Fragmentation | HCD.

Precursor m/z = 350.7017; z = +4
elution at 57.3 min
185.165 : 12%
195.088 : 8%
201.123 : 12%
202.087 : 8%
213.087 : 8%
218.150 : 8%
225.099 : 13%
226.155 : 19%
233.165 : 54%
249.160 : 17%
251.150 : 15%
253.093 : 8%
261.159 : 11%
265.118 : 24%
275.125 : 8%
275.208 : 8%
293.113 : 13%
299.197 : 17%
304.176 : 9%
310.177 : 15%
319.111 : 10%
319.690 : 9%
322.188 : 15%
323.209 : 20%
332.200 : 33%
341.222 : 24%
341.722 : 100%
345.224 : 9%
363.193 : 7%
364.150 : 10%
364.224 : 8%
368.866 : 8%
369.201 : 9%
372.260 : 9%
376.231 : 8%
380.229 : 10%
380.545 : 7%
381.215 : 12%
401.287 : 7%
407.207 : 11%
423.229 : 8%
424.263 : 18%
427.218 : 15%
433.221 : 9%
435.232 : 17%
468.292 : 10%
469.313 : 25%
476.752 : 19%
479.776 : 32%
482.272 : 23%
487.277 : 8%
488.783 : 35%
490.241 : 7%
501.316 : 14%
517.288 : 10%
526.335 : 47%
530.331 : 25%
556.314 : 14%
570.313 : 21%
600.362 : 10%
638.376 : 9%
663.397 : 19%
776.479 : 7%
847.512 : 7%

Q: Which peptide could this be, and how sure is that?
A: FLYEALHGPPKK [confident]

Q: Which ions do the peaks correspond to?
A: y2 (275.208), y3 (372.260), y4 (469.313), y5 (526.335), y6 (663.397), y6++ (332.200), y7 (776.479), y8 (847.512), y8++ (424.263), y9++ (488.783), y10++ (570.313), y10+++ (380.545), b2 (261.159), y7-NH3++ (380.229), y9-H2O++ (479.776), a2 (233.165), internal ALH (322.188), internal PPK (323.209), internal YEA (364.150)